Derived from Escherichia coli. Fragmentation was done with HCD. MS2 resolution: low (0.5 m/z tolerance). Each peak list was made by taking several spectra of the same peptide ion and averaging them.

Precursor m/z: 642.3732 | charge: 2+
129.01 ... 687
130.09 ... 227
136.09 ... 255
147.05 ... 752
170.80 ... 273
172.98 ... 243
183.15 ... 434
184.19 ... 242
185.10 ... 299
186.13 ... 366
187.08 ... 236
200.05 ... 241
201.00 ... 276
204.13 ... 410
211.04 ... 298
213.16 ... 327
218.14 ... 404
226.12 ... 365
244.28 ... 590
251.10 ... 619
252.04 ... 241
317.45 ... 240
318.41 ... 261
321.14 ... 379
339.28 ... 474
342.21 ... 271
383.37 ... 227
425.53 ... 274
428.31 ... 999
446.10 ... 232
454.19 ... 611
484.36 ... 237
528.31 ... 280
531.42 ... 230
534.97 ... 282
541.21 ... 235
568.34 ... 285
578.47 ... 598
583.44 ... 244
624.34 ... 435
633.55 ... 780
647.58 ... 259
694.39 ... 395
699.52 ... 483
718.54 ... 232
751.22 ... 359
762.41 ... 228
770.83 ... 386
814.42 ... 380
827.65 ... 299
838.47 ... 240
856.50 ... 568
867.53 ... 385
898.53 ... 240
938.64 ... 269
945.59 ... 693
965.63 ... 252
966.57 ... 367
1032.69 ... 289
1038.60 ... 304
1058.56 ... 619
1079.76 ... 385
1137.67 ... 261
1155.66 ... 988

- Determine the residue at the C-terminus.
  Lysine (K).

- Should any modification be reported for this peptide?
  No modifications to list.

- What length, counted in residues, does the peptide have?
  12 residues.

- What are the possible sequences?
  KPIMDGLTPIAK - 99%

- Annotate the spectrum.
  {"147.05": "y1", "218.14": "y2", "226.12": "b2", "339.28": "b3", "428.31": "y4", "568.34": "b5-NH3", "578.47": "y11++", "624.34": "b6-H2O", "633.55": "parent-H2O++", "699.52": "y7", "814.42": "y8", "838.47": "b8-H2O", "856.50": "b8", "945.59": "y9", "1058.56": "y10", "1137.67": "b11", "1155.66": "y11"}

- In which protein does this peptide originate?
  PTS system galactitol-specific EIIC component (gatC, P69831), residues 265 to 276.

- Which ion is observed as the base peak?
  The ion y4 accounts for m/z 428.31: the last 4 residues (PIAK), charge 1+.

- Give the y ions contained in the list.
  y1, y2, y4, y7, y8, y9, y10 and y11.